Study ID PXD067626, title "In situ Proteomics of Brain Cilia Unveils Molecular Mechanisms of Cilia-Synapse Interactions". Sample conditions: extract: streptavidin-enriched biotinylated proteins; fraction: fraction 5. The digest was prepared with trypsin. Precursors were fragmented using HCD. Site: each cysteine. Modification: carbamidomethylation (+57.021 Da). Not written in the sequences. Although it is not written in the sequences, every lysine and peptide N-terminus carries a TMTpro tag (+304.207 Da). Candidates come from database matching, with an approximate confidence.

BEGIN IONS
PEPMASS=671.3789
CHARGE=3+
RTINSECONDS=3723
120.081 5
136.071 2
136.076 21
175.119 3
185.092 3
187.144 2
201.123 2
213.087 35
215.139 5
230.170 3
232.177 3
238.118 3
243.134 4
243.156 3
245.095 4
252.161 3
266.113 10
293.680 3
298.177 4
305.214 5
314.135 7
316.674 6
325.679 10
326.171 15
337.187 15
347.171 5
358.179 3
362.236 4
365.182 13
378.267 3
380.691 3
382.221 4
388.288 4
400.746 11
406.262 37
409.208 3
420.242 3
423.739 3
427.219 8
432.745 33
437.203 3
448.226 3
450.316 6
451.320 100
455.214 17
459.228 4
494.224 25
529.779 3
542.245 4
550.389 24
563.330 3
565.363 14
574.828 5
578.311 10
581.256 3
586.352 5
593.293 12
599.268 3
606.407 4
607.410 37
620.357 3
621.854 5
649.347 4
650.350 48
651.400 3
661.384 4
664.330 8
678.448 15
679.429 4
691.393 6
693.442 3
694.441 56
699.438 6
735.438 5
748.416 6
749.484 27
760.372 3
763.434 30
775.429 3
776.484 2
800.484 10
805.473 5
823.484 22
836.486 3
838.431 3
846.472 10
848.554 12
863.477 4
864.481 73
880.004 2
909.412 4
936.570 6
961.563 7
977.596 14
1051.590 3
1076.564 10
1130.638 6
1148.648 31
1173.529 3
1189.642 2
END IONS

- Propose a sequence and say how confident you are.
  TPM(ox)ITPDLESGVK
Confidence: 0.99
Competing matches: none close

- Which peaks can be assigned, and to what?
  [(451.32, "y(1)"), (864.48, "b(5)"), (694.44, "y(4)"), (650.35, "b(3)"), (607.41, "y(3)"), (406.26, "b(1)"), (213.09, "int(PD)"), (1148.65, "y(8)"), (763.43, "b(4)"), (550.39, "y(2)"), (823.48, "y(5)"), (455.21, "int(PDLE)"), (326.17, "int(PDL)"), (800.48, "b(5)-CH4SO"), (1076.56, "b(7)"), (846.47, "b(5)-H2O"), (427.22, "int(ITPD)"), (314.14, "int(TPD)"), (936.57, "y(6)"), (1130.64, "y(8)-H2O"), (699.44, "b(4)-CH4SO"), (735.44, "a(4)"), (215.14, "int(IT)"), (805.47, "y(5)-H2O"), (305.21, "intact tag"), (586.35, "b(3)-CH4SO"), (574.83, "y(8)++"), (542.25, "int(PDLES)"), (245.10, "int(PM(ox))"), (243.13, "int(LE)"), (459.23, "int(PM(ox)IT)"), (185.09, "int(PD-CO)"), (1051.59, "y(7)"), (358.18, "int(PM(ox)I)"), (378.27, "a(1)"), (599.27, "int(PDLESG)"), (836.49, "a(5)"), (1189.64, "b(8)"), (187.14, "int(IT-CO)")]

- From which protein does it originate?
  Plexin-A4 (Plxna4, Q80UG2), residues 1637 to 1649.

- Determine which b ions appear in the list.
  b1, b3, b4, b5, b7 and b8.